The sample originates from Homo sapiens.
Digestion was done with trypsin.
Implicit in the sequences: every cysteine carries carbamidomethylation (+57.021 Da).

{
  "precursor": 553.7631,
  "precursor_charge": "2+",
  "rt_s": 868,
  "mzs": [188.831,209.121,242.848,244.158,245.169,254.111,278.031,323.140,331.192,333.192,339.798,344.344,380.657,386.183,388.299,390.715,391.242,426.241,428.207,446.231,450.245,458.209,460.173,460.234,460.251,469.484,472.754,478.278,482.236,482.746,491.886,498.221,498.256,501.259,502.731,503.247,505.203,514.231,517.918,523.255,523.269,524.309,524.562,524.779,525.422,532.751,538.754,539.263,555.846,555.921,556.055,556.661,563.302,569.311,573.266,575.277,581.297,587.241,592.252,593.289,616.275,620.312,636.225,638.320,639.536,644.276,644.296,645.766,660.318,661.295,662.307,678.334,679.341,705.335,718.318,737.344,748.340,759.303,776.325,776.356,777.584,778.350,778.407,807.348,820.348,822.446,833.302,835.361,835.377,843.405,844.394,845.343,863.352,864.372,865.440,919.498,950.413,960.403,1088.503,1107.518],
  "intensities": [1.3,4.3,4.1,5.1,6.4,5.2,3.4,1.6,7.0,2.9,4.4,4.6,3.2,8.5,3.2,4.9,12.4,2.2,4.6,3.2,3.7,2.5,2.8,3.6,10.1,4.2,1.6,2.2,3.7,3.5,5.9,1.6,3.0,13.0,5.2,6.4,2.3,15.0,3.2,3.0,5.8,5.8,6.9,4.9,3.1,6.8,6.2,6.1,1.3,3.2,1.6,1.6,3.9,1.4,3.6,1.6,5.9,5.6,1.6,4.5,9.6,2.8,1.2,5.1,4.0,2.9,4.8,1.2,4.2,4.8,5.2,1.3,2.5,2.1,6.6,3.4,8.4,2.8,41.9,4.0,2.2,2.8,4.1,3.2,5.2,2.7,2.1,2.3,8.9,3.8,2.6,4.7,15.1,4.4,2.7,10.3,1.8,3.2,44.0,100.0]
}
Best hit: RDNQFDSPK (confidence 99%)
Mods: none | Theoretical neutral mass: 1105.5152 Da | Intensity explained: 22% | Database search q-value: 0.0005 | From protein: Insulin receptor substrate 4 (IRS4, O14654) | Location: 1246-1254 | Species: Homo sapiens | Precursor neutral mass: 1105.512 Da | Stretches of unproven order: none
Assigned peaks: 331.192 = y_3 | 446.231 = y_4 | 593.289 = y_5 | 835.377 = y_7 | 950.413 = y_8 | 386.183 = b_3 | 514.231 = b_4 | 661.295 = b_5 | 776.325 = b_6 | 863.352 = b_7 | 960.403 = b_8 | 428.207 = y_4-H2O | 575.277 = y_5-H2O | 644.276 = b_5-NH3 | 759.303 = b_6-NH3 | 845.343 = b_7-H2O | 835.361 = a_7